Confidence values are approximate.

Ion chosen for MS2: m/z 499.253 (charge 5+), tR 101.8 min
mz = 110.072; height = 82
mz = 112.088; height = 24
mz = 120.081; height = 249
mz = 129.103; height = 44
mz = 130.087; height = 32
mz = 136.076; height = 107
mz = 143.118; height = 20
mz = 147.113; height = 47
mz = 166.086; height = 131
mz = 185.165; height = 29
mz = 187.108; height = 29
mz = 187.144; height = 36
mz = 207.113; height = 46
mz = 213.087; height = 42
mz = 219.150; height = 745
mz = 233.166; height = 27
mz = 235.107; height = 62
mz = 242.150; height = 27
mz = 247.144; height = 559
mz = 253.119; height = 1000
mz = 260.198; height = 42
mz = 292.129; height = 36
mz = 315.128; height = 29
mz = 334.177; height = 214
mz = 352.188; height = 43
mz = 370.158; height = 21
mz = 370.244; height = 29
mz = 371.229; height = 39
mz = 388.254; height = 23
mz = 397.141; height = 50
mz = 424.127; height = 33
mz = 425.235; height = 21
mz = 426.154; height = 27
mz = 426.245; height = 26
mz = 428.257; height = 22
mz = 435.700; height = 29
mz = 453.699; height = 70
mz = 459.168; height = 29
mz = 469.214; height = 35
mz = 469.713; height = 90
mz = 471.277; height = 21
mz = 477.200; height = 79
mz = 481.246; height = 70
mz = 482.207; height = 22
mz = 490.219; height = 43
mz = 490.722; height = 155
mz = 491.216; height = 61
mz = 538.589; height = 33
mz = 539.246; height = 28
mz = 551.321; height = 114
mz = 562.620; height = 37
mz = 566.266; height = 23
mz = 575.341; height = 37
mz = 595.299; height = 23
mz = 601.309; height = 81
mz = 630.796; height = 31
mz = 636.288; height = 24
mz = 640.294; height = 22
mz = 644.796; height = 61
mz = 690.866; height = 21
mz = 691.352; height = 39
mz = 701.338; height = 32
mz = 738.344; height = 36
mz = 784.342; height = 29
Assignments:
147.113,y1
260.198,y2
388.254,y3
551.321,y4
426.154,b3
539.246,b4
644.796,b11++
701.338,b12++
538.589,b14+++
129.103,y1-H2O
130.087,y1-NH3
370.244,y3-H2O
371.229,y3-NH3
636.288,b11-NH3++
110.072,imm. H
136.076,imm. Y
Best hit: C(cam)QHLLSSHTSHLPDTNIYQLK
Reliability: 90%
Mods: carbamidomethylation on C1
Calculated monoisotopic mass: 2491.2278 Da
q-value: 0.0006
Source protein: [histone H3]-lysine(4) N-trimethyltransferase (SMYD3, A0A8V0XMB6)
Residues: 334-354
Protein's organism: Gallus gallus
Measured neutral mass: 2491.229 Da
Stretches of unproven order: C1-H3, L5-H11, P13-D14, T15-I17

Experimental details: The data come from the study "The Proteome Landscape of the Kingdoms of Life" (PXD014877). Conditions of this sample: organism: Gallus gallus; fraction: high-pH fraction 7. Protease used: trypsin. For these measurements the instrument was Q Exactive and fragmentation was done by HCD.